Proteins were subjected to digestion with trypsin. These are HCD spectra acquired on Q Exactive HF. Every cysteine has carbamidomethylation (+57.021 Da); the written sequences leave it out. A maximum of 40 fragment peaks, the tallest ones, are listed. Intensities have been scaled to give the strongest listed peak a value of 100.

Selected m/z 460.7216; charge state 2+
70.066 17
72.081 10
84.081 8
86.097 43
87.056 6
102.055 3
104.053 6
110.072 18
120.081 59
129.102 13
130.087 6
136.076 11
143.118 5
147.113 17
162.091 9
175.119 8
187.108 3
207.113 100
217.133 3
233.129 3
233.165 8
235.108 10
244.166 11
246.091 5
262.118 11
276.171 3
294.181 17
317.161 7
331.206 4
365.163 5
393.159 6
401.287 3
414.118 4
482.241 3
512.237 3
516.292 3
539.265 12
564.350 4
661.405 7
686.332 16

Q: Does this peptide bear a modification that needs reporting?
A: Nope.

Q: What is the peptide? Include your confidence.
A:
  SFFGGMFK, 0.99

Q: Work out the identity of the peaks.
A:
m/z 207.113: a2
m/z 120.081: immonium F
m/z 294.181: y2
m/z 147.113: y1
m/z 686.332: y6
m/z 129.102: y1-H2O
m/z 539.265: y5
m/z 262.118: int(FGG)
m/z 235.108: b2
m/z 84.081: immonium K-NH3
m/z 130.087: y1-NH3
m/z 393.159: int(FGGM)
m/z 104.053: immonium M
m/z 246.091: int(GGM)
m/z 276.171: y2-H2O
m/z 482.241: y4